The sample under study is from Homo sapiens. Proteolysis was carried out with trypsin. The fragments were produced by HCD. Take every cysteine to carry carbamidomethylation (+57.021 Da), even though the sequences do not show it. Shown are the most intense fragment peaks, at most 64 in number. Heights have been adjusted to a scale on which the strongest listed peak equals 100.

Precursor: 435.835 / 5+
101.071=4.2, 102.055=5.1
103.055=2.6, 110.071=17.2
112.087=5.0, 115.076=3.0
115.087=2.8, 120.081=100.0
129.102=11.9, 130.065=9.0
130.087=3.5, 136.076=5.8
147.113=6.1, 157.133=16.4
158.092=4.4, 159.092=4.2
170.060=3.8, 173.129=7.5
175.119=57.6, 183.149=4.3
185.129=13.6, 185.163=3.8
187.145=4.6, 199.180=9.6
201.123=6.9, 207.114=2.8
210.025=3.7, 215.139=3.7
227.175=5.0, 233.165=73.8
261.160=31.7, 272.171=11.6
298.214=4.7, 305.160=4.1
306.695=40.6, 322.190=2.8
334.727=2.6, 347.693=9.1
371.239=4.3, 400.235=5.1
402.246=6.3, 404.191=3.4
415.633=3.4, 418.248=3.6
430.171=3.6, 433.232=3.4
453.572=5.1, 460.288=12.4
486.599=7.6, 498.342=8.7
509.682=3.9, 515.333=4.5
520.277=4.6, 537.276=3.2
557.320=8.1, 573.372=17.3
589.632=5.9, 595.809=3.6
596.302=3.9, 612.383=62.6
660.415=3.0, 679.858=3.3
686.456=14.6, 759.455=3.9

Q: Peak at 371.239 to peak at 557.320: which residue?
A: Observed difference: 186.081. Matching residue: tryptophan (W). Residue mass: 186.079.

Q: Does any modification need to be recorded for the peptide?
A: The answer is no.

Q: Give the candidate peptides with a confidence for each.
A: FLLQDTVELREHHWVPR
P(correct): 99%
Not ruled out: n/a

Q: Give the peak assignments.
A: 101.071 = immonium Q, 102.055 = immonium E, 110.071 = immonium H, 112.087 = immonium R-NH3, 120.081 = immonium F, 158.092 = y1-NH3, 159.092 = immonium W, 173.129 = int(TV-CO), 175.119 = y1, 199.180 = int(LL-CO), 201.123 = int(TV), 227.175 = int(LL), 233.165 = a2, 261.160 = b2, 272.171 = y2, 347.693 = y5²⁺, 371.239 = y3, 453.572 = y10³⁺, 486.599 = y11³⁺, 520.277 = y12³⁺, 557.320 = y4, 679.858 = y10²⁺

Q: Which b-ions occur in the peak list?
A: b2.

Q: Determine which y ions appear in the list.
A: y1, y2, y3, y4, y5, y10, y11 and y12.

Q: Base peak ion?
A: mz=120.081; ion=immonium F; description=the immonium ion of phenylalanine

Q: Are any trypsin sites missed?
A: The enzyme failed to cut after R10, giving a count of 1.